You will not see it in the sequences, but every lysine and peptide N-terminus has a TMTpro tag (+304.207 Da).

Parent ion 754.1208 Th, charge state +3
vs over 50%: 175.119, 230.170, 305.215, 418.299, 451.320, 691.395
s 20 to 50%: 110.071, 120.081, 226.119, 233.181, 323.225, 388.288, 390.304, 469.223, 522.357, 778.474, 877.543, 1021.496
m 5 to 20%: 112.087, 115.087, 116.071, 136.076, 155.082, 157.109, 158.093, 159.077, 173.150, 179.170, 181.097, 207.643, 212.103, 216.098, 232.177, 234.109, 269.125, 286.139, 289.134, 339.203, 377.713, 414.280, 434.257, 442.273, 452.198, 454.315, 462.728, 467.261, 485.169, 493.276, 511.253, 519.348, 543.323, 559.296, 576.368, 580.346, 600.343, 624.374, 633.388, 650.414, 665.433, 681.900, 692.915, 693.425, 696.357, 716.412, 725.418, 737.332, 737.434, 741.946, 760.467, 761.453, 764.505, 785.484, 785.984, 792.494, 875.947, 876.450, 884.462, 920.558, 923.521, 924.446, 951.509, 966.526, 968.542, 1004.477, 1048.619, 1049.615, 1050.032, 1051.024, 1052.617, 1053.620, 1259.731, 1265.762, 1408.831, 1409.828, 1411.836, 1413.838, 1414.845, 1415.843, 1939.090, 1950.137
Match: ITGDPYKVQQAK 99%
Chemical formula: C84[13C]21H173N19[15N]6O28
Monoisotopic mass: 2259.3409 Da
Share of listed intensity explained: 37%
Cleavages seen: 10 of 11
Measured neutral mass: 2259.341 Da
Annotated peaks: 451.32 y1, 522.36 y2, 650.41 y3, 778.47 y4, 877.54 y5, 785.48 y8(2+), 418.30 b1, 519.35 b2, 576.37 b3, 691.40 b4, 951.51 b6, 741.95 b8(2+), 633.39 y3-17, 760.47 y4-18, 761.45 y4-17, 390.30 a1, 923.52 a6, 693.43 int PYK, 792.49 int PYKV, 920.56 int PYKVQ, 136.08 immonium Y, 305.22 tag ion, 785.98 y8(2+) isotope

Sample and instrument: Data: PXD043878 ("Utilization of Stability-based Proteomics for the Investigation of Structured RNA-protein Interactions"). The sample is from Homo sapiens. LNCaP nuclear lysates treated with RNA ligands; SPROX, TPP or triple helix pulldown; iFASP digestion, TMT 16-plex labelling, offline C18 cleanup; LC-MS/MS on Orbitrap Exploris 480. Sample details: strain: LNCaP; material: nuclear lysate. Protein cleavage by trypsin. Spectra were acquired by HCD fragmentation; the instrument was Orbitrap Exploris 480.